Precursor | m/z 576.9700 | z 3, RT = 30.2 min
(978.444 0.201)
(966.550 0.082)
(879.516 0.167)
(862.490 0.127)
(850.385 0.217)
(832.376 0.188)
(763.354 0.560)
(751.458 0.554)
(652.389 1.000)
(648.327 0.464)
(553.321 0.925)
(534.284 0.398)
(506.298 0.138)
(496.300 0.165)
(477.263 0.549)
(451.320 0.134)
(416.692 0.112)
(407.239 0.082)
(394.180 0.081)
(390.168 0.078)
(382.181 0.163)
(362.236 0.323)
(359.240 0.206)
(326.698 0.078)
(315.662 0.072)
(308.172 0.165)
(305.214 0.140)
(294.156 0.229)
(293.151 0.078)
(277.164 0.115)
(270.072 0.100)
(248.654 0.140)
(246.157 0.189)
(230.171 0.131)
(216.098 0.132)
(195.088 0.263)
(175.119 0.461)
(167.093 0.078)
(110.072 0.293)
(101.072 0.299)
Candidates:
1) [TMTpro]-GDGNDSQVVGHIAR (99%)
Mods: a TMTpro tag on the N-terminus; Elemental formula: C65[13C]7H118N22[15N]2O25; Theoretical neutral mass: 1727.8875 Da; Precursor mass error: +0.4 ppm; Share of listed intensity explained: 89%; Precursor neutral mass: 1727.888 Da; Order not fixed by the main ion series: none
Peaks accounted for:
- y1, 175.119
- y2, 246.157
- y3, 359.240
- y4, 496.300
- y4^2, 248.654
- y5, 553.321
- y5^2, 277.164
- y6, 652.389
- y6^2, 326.698
- y7, 751.458
- y8, 879.516
- y9, 966.550
- b1, 362.236
- b2, 477.263
- b3, 534.284
- b4, 648.327
- b5, 763.354
- b6, 850.385
- b7, 978.444
- y8-NH3, 862.490
- b6-H2O, 832.376
- internal GH-CO, 167.093
- internal GH, 195.088
- internal SQ, 216.098
- internal VGH, 294.156
- internal GHI, 308.172
- internal VGHI, 407.239
- Q immonium, 101.072
- H immonium, 110.072
- cleaved tag, 305.214

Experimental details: This sample is of Arabidopsis thaliana origin. Experimental condition: material: seedlings; medium: MS solid medium. Proteolytic enzyme: trypsin. Setup: Q Exactive HF, HCD.